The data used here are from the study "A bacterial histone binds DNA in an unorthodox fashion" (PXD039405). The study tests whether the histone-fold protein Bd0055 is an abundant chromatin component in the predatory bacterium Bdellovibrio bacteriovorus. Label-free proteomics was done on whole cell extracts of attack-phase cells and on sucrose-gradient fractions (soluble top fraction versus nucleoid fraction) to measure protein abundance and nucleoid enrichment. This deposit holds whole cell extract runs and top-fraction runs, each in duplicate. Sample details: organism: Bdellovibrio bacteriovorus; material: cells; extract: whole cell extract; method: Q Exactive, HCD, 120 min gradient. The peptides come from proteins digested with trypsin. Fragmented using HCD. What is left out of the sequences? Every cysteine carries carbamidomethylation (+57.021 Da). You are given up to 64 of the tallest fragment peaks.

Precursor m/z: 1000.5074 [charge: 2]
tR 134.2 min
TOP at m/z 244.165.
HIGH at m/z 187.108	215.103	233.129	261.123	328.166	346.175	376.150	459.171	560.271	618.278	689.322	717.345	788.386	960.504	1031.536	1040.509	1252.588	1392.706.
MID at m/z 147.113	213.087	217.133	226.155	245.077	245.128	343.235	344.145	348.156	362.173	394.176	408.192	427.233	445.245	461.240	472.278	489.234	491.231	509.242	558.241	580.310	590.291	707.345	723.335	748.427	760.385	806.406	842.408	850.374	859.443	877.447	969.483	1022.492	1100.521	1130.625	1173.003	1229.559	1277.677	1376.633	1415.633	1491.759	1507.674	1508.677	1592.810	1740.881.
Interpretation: YPFTVDFVAPDYIEVPK (prob. 99%)
Bond coverage: 14 of 16; Source protein: S1/P1 Nuclease (Bd0441, Q6MQM4); Location: 335-351; Species: Bdellovibrio bacteriovorus; Measured neutral mass: 1999.000 Da; Order not fixed by the main ion series: Y1-P2, P10-D11
Peaks accounted for:
147.113  y1
244.165  y2
343.235  y3
472.278  y4
748.427  y6
960.504  y8
1031.536  y9
1130.625  y10
1277.677  y11
1392.706  y12
1491.759  y13
1592.810  y14
261.123  b2
408.192  b3
509.242  b4
723.335  b6
969.483  b8
1040.509  b9
1252.588  b11
1415.633  b12
226.155  y2-H2O
491.231  b4-H2O
590.291  b5-H2O
1022.492  b9-H2O
233.129  a2
213.087  int PD
217.133  int PF-CO
245.128  int PF
328.166  int PFT-H2O
346.175  int PFT
362.173  int VDF
376.150  int PDY
445.245  int PFTV
461.240  int VDFV
489.234  int PDYI
560.271  int PFTVD
618.278  int PDYIE
707.345  int PFTVDF
717.345  int PDYIEV
Probable co-eluting peptide: DVEDVVSEDYTELMFEHIENNVSCK [z=3] - b2 215.103, b3 344.145, y3 394.176, b4 459.171, b5 558.241, y7 850.374, y9 1100.521, y10 1229.559, y11 1376.633, y12 1507.674